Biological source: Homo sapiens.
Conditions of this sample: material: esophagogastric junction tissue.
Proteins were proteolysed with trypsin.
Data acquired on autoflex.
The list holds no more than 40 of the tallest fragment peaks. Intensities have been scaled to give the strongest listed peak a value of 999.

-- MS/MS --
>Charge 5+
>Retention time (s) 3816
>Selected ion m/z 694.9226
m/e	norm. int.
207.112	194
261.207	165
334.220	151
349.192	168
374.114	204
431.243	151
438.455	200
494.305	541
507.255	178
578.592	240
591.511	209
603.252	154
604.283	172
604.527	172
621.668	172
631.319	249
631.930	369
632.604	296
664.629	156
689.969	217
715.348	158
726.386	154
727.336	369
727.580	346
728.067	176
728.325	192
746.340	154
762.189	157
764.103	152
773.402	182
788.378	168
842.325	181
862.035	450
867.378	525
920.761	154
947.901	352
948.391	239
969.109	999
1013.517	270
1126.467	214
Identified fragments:
m/z 207.112: a2
m/z 494.305: y4
m/z 969.109: y23^3
Call: YAIAFPLIC[Carbamidomethyl]AHFVHC[Carbamidomethyl]THEMC[Carbamidomethyl]PEEYPHLK, possible